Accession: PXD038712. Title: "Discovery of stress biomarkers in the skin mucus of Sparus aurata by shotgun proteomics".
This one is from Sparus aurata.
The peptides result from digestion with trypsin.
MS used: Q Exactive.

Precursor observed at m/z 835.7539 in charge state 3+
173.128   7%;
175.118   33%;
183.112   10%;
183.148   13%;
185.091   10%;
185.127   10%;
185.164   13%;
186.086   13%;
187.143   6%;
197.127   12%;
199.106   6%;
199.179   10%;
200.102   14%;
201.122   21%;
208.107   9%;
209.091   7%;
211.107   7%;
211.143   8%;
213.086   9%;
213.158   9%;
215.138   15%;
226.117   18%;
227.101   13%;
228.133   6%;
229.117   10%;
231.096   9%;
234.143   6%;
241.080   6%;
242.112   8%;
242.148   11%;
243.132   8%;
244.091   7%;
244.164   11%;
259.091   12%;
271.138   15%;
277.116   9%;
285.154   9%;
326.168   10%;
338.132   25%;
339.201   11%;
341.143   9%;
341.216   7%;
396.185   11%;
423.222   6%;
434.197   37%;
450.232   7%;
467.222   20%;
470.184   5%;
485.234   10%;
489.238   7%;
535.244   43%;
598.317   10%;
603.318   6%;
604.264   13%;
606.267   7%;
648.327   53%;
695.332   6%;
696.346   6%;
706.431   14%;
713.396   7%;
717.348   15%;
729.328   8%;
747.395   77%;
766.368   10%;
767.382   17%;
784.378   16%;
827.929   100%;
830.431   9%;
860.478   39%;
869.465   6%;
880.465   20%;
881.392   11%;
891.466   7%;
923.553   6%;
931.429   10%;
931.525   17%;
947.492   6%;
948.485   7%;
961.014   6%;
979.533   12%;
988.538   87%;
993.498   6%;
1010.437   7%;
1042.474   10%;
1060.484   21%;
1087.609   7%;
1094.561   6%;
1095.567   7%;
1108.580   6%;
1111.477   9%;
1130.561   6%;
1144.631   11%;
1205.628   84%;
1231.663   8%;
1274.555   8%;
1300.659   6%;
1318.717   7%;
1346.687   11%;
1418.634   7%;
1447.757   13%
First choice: EVGQALDAFEVDSGVGAIVITGSDR - very high, 99%
Modified residues: none
Formula: C107H173N29O40
Calculated monoisotopic mass: 2504.2395 Da
Error: +0.2 ppm
Bonds covered: 16 of 24
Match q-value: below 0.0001
Order not shown by the fragments: E1-V2, G3-A5, D7-A8, F9-E10, G16-A17, G22-D24
Ion assignments: 175.118 = y1; 185.127 = int AL; 185.164 = int IV-CO; 186.086 = int GQ; 187.143 = int IT-CO; 197.127 = int IT-H2O; 201.122 = a2; 209.091 = y4-NH3++; 211.107 = b2-H2O; 213.158 = int IV; 215.138 = int IT; 228.133 = int VGA; 229.117 = b2; 242.148 = int GAI; 277.116 = int FE; 285.154 = int VGQ; 341.216 = int VGAI; 396.185 = b4-H2O; 434.197 = y4; 467.222 = b5-H2O; 485.234 = b5; 535.244 = y5; 598.317 = b6; 648.327 = y6; 695.332 = b7-H2O; 747.395 = y7; 766.368 = b8-H2O; 784.378 = b8; 860.478 = y8; 988.538 = y10; 1042.474 = b10-H2O; 1060.484 = b10; 1087.609 = y11; 1130.561 = y23-NH3++; 1144.631 = y12; 1231.663 = y13; 1346.687 = y14; 1418.634 = b14
Probable second peptide in the scan: GAAAIFMM[Oxidation]QLDDHLGGSPIQYTEFQNEESK, 4+, precursor 836.64. Ions: 200.102 = b3; 234.143 = y2; 271.138 = b4; 606.267 = y5; 881.392 = y7; 1010.437 = y8; 1111.477 = y9